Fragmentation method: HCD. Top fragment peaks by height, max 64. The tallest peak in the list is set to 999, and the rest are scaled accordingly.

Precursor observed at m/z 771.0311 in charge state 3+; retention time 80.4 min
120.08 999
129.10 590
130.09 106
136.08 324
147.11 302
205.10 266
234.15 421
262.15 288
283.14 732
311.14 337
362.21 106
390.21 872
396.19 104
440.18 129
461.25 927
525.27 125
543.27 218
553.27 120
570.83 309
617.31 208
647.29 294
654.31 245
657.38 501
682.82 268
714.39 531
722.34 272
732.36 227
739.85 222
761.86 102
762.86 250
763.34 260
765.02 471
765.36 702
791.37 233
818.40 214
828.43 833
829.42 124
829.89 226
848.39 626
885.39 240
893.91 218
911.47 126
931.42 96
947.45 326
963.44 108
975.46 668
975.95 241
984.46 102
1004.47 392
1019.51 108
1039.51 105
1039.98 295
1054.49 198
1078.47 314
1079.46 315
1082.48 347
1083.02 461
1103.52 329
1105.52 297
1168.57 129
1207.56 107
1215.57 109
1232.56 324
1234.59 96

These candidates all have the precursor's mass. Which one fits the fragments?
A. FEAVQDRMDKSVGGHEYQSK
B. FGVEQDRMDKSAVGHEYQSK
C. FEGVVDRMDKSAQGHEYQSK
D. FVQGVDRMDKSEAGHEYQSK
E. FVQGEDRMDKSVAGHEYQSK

B.

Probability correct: 0.99
Fragment matches: 120.08 -> imm(F); 129.10 -> y1-H2O; 130.09 -> y1-NH3; 136.08 -> imm(Y); 147.11 -> y1; 205.10 -> b2; 234.15 -> y2; 362.21 -> y3; 396.19 -> y6++; 525.27 -> y4; 543.27 -> b5-H2O; 553.27 -> y10++; 617.31 -> y11++; 647.29 -> b11++; 654.31 -> y5; 682.82 -> b12++; 732.36 -> b13++; 765.36 -> prec-NH3+++; 791.37 -> y6; 818.40 -> y14++; 848.39 -> y7; 885.39 -> b16-NH3++; 893.91 -> b16++; 931.42 -> y16-NH3++; 947.45 -> y8; 963.44 -> b8; 975.46 -> b17++; 1004.47 -> y17++; 1078.47 -> b9; 1105.52 -> y10